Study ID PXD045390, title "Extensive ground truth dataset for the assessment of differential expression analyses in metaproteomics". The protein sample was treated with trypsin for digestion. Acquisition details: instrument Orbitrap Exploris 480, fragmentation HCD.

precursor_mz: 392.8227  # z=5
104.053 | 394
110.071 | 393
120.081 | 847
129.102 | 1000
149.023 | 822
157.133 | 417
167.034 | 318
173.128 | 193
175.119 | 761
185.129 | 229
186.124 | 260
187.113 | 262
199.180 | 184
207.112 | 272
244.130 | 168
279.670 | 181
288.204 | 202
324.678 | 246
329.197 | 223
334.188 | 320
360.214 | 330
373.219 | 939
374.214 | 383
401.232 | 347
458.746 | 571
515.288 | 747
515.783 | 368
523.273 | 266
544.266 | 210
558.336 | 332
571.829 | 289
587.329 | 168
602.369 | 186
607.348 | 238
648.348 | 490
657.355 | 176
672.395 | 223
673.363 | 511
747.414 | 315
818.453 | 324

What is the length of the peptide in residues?
Its length is 18 residues.

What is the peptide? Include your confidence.
  PVHLSNVAIIDKDGKPTR (confidence 99%)

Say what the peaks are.
175.12 → y1
373.22 → y3
187.11 → y3^2+
558.34 → y5
279.67 → y5^2+
673.36 → y6
401.23 → y7^2+
458.75 → y8^2+
515.29 → y9^2+
571.83 → y10^2+
607.35 → y11^2+
334.19 → b3
648.35 → b6
324.68 → b6^2+
747.41 → b7
374.21 → b7^2+
818.45 → b8
157.13 → int. AI-28
185.13 → int. AI
186.12 → int. GK
244.13 → int. DK
110.07 → Imm-H

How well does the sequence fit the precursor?
That is an error of -6.6 ppm, since the calculated m/z is 392.8253.

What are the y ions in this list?
y1, y3, y5, y6, y7, y8, y9, y10 and y11.

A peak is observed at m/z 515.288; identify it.
m/z: 515.288 | Ion: y9^2+ | Description: the last 9 residues (IDKDGKPTR), charge 2+

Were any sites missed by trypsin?
1, after K12.